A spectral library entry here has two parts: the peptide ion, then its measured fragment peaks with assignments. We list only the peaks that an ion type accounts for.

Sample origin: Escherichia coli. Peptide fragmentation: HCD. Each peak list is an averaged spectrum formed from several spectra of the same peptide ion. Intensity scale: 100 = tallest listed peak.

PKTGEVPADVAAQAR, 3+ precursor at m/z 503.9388
516.2891  100 y5
445.2529  54 y4
175.1191  49 y1
730.3849  40 y7
612.3348  38 b6
895.4527  28 b9
448.2302  26 b9^2
615.3588  25 y6
801.4223  23 y8
449.7410  14 y9^2
257.1393  13 b5^2
898.4736  12 y9
226.1551  11 b2
355.1996  10 b7^2
513.2672  10 b5
158.0925  10 y1-NH3
584.3417  9 a6
246.1569  7 y2
Probability: 99%

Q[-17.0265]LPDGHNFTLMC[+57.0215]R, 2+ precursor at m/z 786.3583
941.4318  100 y7
674.3000  59 y11^2
110.0715  58 imm(H)
827.3896  55 y6
680.3218  47 y5
175.1190  45 y1
466.1899  32 y3
270.1081  30 internal PDG
603.2848  29 a6
120.0810  28 imm(F)
568.2604  27 y9^2
631.2822  26 b6
579.2746  26 y4
213.0867  25 internal PD
335.1493  25 y2
745.3244  24 b7
195.0880  22 internal GH
539.7495  22 y8^2
777.8475  21 parent-NH3^2
665.7909  18 y11-NH3^2
167.0929  17 internal GH-CO
665.2969  16 y11-H2O^2
294.1816  16 a3
777.3521  15 parent-H2O^2
1078.4926  15 y8
318.1229  15 y2-NH3
1135.5128  13 y9
197.1285  13 a2
924.3989  11 y7-NH3
1250.5417  11 y10
407.1672  10 internal PDGH
975.4331  10 b9-H2O
892.3954  10 b8
185.0919  10 internal PD-CO
521.2123  9 internal PDGHN
449.1629  9 y3-NH3
252.1094  8 internal HN
625.7744  8 y10^2
864.3961  8 a8
717.3281  8 a7
158.0922  7 y1-NH3
309.1297  7 internal GHN
215.1382  5 internal TL
112.0871  5 imm(R-NH3)
668.2764  4 internal PDGHNF
Probability: 99%